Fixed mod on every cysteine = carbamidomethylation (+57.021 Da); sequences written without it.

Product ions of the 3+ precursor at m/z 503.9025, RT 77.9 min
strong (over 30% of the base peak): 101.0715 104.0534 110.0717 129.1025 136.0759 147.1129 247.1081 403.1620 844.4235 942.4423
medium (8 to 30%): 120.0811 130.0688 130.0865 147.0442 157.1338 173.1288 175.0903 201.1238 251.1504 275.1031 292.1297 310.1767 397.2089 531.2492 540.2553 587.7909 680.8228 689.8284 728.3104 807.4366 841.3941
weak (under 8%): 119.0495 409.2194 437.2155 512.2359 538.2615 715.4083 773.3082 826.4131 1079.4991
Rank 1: MADLHTLSEDSYK
Confidence: very high, 99%
PTMs: none | Molecular formula: C64H100N16O24S | Calculated monoisotopic mass: 1508.6817 Da | Explained intensity: 65% | Bond coverage: 9 of 12 | Protein: 14-3-3 protein sigma (SFN, P31947) | Species: Homo sapiens | Observed mass: 1508.686 Da | Residues the ladder does not order: A2-L4, S8-E9
Ion assignments: imm(M) 104.0534; imm(H) 110.0717; y1-H2O 129.1025; y1-NH3 130.0865; imm(Y) 136.0759; y1 147.1129; int. LS-CO 173.1288; a2 175.0903; int. LS 201.1238; int. LH 251.1504; y2 310.1767; y3 397.2089; int. ADLH 437.2155; y4 512.2359; y9-H2O 2+ 531.2492; y9 2+ 540.2553; y10-H2O 2+ 587.7909; y12-H2O 2+ 680.8228; y12 2+ 689.8284; y6 728.3104; y7 841.3941; y8 942.4423; y9 1079.4991

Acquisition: This sample is of Homo sapiens origin. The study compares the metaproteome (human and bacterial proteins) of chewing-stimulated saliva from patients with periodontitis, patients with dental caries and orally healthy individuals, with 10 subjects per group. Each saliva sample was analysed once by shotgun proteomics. The method of fragmentation was HCD.